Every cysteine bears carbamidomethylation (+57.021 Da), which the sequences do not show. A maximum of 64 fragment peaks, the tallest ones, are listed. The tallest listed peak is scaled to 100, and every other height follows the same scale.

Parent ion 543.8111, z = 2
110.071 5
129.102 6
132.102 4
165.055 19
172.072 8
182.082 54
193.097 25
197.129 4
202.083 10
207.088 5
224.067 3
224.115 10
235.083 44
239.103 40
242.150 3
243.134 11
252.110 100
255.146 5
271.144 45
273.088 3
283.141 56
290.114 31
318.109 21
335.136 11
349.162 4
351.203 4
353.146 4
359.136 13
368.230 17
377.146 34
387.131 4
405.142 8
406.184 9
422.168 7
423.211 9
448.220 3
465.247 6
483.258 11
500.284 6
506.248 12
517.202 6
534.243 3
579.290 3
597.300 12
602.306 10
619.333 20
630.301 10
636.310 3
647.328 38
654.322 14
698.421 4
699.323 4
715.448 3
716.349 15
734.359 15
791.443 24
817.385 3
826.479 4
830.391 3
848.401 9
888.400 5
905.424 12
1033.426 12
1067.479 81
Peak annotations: 132.102 y1+ | 698.421 b6+ | 826.479 b7+ | 243.134 y2-H2O+ | 699.323 y6-H2O+
Call: KKLQEAQEL [0.35]

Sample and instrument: Sample from Caenorhabditis elegans. The sample: strain: syp-4::ha(ie29); gfp::cosa-1(meIs8); genotype: HA-tagged SYP-4, GFP-tagged COSA-1; material: meiotic nuclei from germline; time: young adult (48 hours after L1); medium: peptone-enriched nematode growth medium with E. coli OP50; treatment: bait: anti-HA antibody (SYP-4::HA); extract: anti-HA immunoprecipitation, in-gel digestion. Protease used: chymotrypsin.